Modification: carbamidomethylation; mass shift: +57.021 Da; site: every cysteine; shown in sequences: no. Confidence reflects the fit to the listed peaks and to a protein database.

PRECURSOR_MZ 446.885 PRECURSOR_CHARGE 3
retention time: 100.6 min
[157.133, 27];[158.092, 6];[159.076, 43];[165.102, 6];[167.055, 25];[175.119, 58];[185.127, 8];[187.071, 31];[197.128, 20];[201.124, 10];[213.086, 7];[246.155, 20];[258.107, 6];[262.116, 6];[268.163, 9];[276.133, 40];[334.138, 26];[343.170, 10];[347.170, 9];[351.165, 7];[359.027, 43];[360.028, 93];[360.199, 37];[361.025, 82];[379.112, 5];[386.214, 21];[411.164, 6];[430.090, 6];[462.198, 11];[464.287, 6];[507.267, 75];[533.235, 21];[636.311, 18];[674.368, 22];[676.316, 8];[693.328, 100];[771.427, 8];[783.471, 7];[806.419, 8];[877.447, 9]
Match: DAFQALGEFNAR
Estimated probability: 0.99
Elemental formula: C59H87N17O19 | Calculated mass: 1337.6364 Da | Bond coverage: 10 of 11 | Protein's organism: Ruegeria pomeroyi | Precursor neutral mass: 1337.633 Da | Residues whose order the peaks leave open: D1-A2
Marked peaks: 175.12: y1+ +R; 246.16: y2+ +A; 360.20: y3+ +N; 507.27: y4+ +F; 636.31: y5+ +E; 693.33: y6+ +G; 347.17: y6++; 806.42: y7+ +L; 877.45: y8+ +A; 187.07: b2+ +DA; 334.14: b3+ +F; 462.20: b4+ +Q; 533.24: b5+ +A; 158.09: y1-NH3+; 343.17: y3-NH3+; 676.32: y6-NH3+; 159.08: a2+; 157.13: internal-AL-CO; 185.13: internal-AL; 262.12: internal-FN; 276.13: internal-FQ

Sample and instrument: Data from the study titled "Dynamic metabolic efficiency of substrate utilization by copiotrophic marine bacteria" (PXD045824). Species listed for the study: Alteromonas macleodii and Ruegeria pomeroyi DSS-3. Conditions of this sample: strain: DSS-3; material: cells; medium: acetate. Digestion was done with trypsin. The mass spectrometer was Orbitrap Fusion.